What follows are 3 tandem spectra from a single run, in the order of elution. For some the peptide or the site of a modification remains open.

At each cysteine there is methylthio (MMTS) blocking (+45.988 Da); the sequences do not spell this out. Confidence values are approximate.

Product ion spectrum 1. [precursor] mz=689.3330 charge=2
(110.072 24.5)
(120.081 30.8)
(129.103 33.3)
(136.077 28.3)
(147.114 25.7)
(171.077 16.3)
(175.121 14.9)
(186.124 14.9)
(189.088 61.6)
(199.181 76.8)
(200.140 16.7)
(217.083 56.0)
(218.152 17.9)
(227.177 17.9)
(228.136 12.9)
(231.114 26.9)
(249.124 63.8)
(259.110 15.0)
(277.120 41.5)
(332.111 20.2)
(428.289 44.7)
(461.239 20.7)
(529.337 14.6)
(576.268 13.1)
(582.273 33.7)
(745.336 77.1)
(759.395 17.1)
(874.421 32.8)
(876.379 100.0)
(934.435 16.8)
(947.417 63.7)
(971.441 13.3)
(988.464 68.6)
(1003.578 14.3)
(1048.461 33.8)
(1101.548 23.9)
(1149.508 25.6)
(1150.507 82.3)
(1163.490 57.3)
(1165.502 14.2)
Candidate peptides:
1. EFINDDDTPIAK: confident
Order taken from the database: E1-F2, P9-I10
Peak assignments: 147.114: y1; 218.152: y2; 428.289: y4; 529.337: y5; 759.395: y7; 874.421: y8; 988.464: y9; 1101.548: y10; 277.120: b2; 129.103: y1-H2O; 200.140: y2-H2O; 971.441: y9-NH3; 259.110: b2-H2O; 249.124: a2; 332.111: int DDT; 120.081: immonium F

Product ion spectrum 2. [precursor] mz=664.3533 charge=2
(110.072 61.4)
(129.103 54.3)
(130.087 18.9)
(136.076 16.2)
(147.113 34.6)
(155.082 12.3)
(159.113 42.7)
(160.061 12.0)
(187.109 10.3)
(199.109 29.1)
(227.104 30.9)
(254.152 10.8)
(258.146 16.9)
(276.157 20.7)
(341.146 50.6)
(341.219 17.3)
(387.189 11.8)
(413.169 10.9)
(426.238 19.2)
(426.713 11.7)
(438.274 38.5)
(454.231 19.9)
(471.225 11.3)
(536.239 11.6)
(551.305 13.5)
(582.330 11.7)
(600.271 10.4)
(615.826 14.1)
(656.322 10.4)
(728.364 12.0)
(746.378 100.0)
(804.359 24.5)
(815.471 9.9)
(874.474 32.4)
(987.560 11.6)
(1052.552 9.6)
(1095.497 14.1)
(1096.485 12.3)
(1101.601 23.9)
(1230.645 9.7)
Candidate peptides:
1. PENLKPLMEEK: confident
Order taken from the database: P6-L7, M8-E9
Peak assignments: 147.113: y1; 276.157: y2; 536.239: y4; 746.378: y6; 874.474: y7; 987.560: y8; 1101.601: y9; 551.305: y9++; 1230.645: y10; 615.826: y10++; 227.104: b2; 341.146: b3; 454.231: b4; 582.330: b5; 1052.552: b9; 129.103: y1-H2O; 130.087: y1-NH3; 258.146: y2-H2O; 387.189: y3-H2O; 728.364: y6-H2O; 199.109: a2; 426.238: a4; 600.271: int PLMEE

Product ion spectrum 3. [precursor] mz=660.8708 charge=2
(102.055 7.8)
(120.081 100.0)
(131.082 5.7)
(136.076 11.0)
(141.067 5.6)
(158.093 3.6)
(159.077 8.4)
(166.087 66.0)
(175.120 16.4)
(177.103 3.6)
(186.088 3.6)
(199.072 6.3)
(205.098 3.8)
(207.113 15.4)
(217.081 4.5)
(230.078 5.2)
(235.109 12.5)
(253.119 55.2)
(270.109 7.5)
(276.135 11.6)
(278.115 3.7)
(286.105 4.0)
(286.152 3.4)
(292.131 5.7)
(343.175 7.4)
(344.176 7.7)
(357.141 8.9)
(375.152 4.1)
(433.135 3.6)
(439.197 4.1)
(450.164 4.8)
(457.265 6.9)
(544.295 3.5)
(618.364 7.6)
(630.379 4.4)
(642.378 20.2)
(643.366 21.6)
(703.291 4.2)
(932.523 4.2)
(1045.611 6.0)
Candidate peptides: no reliable match

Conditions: Origin (species): Saccharomyces cerevisiae. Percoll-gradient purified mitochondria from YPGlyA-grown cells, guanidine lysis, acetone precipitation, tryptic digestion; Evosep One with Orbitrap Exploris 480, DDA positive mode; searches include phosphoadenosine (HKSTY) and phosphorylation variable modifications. Experimental condition: material: mitochondria; method: Orbitrap Exploris 480, DDA positive mode. Proteolysis was carried out with trypsin.